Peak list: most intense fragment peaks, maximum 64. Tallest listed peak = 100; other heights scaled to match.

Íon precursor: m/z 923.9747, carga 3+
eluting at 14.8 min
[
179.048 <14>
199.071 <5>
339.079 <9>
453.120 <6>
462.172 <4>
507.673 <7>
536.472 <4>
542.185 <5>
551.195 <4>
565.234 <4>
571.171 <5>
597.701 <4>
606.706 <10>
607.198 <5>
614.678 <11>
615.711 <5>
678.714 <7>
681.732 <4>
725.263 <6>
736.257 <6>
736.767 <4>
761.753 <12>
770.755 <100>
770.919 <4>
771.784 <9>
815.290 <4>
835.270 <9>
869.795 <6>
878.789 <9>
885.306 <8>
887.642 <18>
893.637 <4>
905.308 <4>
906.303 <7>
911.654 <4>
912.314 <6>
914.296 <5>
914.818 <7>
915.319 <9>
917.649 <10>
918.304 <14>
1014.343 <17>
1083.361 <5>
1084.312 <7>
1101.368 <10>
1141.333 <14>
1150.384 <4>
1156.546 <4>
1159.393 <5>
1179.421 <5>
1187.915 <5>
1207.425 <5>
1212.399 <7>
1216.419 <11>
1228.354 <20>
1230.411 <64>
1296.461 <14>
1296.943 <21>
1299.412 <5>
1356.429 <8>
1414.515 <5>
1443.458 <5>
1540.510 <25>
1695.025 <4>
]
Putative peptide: HQSPDC(cam)C(cam)ESEPSGASGC(cam)C(cam)HSSGGC(cam)C(cam)
Posterior probability: 99%
Chemical formula: C100H152N36O45S6
Precursor error: -0.5 ppm
Share of listed intensity explained: 82%
Cleavages seen: 16 of 24
Order not fixed by the main ion series: H1-D5, C17-S21
Peaks accounted for: 179.05 (y1), 339.08 (y2), 453.12 (y4), 507.67 (b8++), 542.19 (b9-H2O++), 551.20 (b9++), 565.23 (b5), 571.17 (y10++), 606.71 (b10-H2O++), 607.20 (b10-NH3++), 614.68 (y11++), 615.71 (b10++), 678.71 (y13++), 725.26 (b6), 736.26 (b13++), 761.75 (y15-H2O++), 770.76 (y15++), 771.78 (b14++), 815.29 (b15++), 835.27 (y16++), 869.80 (y17-H2O++), 878.79 (y17++), 885.31 (b7), 914.82 (b17-H2O++), 915.32 (b17-NH3++), 918.30 (p-NH3+++), 1014.34 (b8), 1083.36 (b9-H2O), 1084.31 (y9), 1101.37 (b9), 1141.33 (y10), 1150.38 (b21-H2O++), 1159.39 (b21++), 1179.42 (b22-NH3++), 1187.92 (b22++), 1207.43 (b23-H2O++), 1212.40 (b10-H2O), 1216.42 (b23++), 1228.35 (y11), 1230.41 (b10), 1296.46 (b24++), 1299.41 (y12), 1356.43 (y13), 1414.52 (b12), 1443.46 (y14), 1540.51 (y15)

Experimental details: Experimental condition: run type: standard. Fragmentation was carried out by HCD. The sample consists of synthetic peptides.